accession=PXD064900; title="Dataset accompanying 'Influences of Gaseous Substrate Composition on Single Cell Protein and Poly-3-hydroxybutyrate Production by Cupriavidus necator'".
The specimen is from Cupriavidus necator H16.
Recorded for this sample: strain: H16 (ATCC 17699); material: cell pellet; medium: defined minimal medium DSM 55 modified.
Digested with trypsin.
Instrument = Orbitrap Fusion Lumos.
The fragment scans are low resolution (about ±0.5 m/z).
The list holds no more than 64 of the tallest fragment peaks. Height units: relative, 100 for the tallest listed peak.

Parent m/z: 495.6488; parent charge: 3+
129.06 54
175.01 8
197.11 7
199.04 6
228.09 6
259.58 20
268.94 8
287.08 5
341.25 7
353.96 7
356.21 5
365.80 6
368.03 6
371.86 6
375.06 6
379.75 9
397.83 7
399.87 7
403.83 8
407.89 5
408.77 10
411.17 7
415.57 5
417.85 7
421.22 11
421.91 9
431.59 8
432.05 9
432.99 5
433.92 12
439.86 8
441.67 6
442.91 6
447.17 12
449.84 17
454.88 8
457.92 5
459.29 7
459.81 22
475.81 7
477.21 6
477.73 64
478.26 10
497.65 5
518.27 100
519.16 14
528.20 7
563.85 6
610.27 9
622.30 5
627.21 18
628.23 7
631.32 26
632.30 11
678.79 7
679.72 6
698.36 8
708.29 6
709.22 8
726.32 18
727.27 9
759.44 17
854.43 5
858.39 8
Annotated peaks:
175.01: y1
259.58: y4++
356.21: b3
421.22: y3
518.27: y4
519.16: y4 isotope
528.20: b5
610.27: b6-NH3
622.30: y11++
627.21: b6
628.23: b6 isotope
631.32: y5
632.30: y5 isotope
726.32: b7
727.27: b7 isotope
759.44: y6
854.43: b8
Peptide call: KLNATVVKLPFVR [very strong]
Modified residues: none | Chemical formula: C70H121N19O16 | Mass error: +0.5 ppm | Matched intensity: 38% | From protein: Aminomethyltransferase (gcvT, Q0K5P5) | Precursor neutral mass: 1483.925 Da